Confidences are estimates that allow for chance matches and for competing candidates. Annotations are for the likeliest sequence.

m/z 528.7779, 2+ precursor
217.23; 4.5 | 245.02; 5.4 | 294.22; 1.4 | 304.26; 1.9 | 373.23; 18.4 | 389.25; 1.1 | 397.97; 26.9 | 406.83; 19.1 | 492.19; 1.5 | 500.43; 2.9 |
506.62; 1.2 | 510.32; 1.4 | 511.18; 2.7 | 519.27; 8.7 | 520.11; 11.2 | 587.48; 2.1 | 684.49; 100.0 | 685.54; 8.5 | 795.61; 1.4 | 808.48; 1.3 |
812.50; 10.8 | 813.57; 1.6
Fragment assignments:
y2	304.26
y4	500.43
y5	587.48
y6	684.49
y7	812.50
y7(2+)	406.83
b2	245.02
b3	373.23
y7-H2O(2+)	397.97
a2	217.23
precursor-H2O(2+)	520.11
y6 M+1	685.54
y7 M+1	813.57
Leading candidate: MLQPSPVER
ID confidence: secure, 99%
Chemical formula: C45H77N13O14S
Share of listed intensity explained: 91%
Measured neutral mass: 1055.541 Da
Residues the ladder does not order: M1-L2, P6-V7, E8-R9

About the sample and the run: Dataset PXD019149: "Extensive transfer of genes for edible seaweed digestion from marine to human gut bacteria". Sample species: Bacteroides thetaiotaomicron. Sample conditions: strain: 3731. The digesting enzyme was trypsin. Mass spectrometer: LTQ Orbitrap Classic. Fragmentation method: CID. The fragment scans are low resolution (about ±0.5 m/z).